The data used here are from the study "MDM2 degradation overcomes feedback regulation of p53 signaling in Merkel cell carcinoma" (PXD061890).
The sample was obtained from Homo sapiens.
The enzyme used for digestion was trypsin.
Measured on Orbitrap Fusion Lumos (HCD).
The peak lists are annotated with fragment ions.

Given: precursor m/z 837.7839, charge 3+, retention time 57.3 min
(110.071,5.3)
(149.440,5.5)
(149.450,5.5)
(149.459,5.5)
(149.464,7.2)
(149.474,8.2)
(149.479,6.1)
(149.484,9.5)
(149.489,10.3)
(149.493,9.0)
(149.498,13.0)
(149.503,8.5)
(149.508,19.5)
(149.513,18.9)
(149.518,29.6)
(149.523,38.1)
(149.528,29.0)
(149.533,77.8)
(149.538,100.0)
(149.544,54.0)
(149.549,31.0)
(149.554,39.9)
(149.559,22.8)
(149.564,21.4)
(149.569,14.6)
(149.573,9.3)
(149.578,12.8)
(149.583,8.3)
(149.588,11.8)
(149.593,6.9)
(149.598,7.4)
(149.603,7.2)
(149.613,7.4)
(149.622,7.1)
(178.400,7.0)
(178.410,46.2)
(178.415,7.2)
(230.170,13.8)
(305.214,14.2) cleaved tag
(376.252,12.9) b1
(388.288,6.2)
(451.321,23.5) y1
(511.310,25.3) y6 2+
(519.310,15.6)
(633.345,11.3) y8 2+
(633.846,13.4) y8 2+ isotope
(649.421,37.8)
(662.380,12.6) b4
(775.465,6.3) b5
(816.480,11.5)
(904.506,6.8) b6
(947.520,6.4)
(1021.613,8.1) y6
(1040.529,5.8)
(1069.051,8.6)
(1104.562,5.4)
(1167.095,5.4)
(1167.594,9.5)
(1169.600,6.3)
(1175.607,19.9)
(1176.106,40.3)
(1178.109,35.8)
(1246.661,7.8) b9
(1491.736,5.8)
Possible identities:
  [+304.2071]-AGTQIENIDEDFRD[-18.0106]GLK[+304.2071] (prob. 35%)
Measured neutral mass: 2510.330 Da